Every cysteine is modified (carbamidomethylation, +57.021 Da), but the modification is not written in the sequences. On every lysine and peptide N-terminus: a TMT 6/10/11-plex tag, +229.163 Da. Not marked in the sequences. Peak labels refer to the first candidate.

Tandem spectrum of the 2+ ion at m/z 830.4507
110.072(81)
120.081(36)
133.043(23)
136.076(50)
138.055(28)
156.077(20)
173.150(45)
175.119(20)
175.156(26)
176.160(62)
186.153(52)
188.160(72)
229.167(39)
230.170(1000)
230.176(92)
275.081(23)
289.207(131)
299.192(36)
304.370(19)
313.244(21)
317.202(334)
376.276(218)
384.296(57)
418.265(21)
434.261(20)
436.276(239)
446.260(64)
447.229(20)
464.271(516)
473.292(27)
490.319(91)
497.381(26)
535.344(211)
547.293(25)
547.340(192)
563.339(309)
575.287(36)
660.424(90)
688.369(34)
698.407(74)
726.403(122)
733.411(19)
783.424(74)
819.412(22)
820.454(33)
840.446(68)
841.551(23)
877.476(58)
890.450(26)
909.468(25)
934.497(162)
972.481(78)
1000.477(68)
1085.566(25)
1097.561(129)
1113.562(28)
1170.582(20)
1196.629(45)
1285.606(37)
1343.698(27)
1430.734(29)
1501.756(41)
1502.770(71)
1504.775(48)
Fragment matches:
m/z 376.276: y1
m/z 490.319: y2
m/z 547.340: y3
m/z 660.424: y4
m/z 820.454: y5
m/z 877.476: y6
m/z 934.497: y7
m/z 1097.561: y8
m/z 1196.629: y9
m/z 1343.698: y10
m/z 317.202: b1
m/z 464.271: b2
m/z 563.339: b3
m/z 726.403: b4
m/z 783.424: b5
m/z 840.446: b6
m/z 1000.477: b7
m/z 1113.562: b8
m/z 1170.582: b9
m/z 473.292: y2-17
m/z 446.260: b2-18
m/z 289.207: a1
m/z 436.276: a2
m/z 535.344: a3
m/z 698.407: a4
m/z 972.481: a7
m/z 1085.566: a8
m/z 275.081: internal GGC
m/z 120.081: imm. F
m/z 133.043: imm. C(cam)
m/z 136.076: imm. Y
m/z 230.170: intact tag
Top hit: SFVYGGCLGNK
Chance of being right: 99%
Formula: C69[13C]8H120N16[15N]2O20S
Backbone bonds with an ion: 10 of 10
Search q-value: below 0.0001
Protein match: Kunitz-type protease inhibitor 1 (SPINT1, O43278)
Precursor neutral mass: 1658.887 Da

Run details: Species sampled: Homo sapiens. Experimental condition: run type: fraction series; material: cells; fraction: 7. The digesting enzyme was trypsin. Spectra were acquired by HCD fragmentation; the instrument was Q Exactive HF.